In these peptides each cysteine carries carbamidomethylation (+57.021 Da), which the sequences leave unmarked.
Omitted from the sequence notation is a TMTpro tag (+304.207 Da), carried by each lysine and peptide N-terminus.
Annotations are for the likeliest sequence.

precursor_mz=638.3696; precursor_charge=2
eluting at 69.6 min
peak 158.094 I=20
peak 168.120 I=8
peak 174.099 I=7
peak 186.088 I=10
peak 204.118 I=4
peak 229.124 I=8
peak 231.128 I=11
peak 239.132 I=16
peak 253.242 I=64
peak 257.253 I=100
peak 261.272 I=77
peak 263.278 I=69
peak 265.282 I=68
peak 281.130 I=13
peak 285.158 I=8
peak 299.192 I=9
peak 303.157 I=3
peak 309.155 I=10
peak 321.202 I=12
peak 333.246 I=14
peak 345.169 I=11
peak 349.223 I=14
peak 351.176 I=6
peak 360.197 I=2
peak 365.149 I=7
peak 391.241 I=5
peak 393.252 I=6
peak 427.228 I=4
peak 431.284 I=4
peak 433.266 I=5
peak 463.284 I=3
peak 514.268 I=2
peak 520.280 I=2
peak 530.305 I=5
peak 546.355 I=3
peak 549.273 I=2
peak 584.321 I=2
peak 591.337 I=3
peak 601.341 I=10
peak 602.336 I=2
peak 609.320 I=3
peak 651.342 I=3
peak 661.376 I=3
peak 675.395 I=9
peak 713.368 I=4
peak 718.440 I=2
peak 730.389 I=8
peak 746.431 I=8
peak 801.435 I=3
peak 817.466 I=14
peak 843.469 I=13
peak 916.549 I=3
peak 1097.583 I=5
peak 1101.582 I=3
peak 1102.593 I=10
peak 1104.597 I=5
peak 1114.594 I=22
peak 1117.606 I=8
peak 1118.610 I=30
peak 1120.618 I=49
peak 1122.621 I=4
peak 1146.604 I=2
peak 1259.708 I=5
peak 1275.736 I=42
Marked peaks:
m/z 360.197: y4
m/z 530.305: y6
m/z 601.341: y7
m/z 730.389: y8
m/z 843.469: y9
m/z 433.266: b1
m/z 546.355: b2
m/z 675.395: b3
m/z 746.431: b4
m/z 817.466: b5
m/z 916.549: b6
m/z 158.094: y1-NH3
m/z 584.321: y7-NH3
m/z 713.368: y8-NH3
m/z 718.440: a4
m/z 1275.736: parent
Putative peptide: QLEAAVGGAR
How sure: fairly confident, 90%
Elemental formula: C48[13C]7H95N15[15N]2O17
Error: -1.6 ppm
Intensity explained: 17%
Bonds covered: 6 of 9
Observed mass: 1274.725 Da
Stretches of unproven order: G7-R10

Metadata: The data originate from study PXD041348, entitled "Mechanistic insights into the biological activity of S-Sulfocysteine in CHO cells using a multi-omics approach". Source organism: Cricetulus griseus. Recorded for this sample: run type: fraction series; strain: CHO-K1 GS; material: cells; extract: tryptic peptides, high pH reversed-phase fraction; fraction: fraction 2. Digestion of the proteins employed trypsin. The mass spectrometer was timsTOF Pro.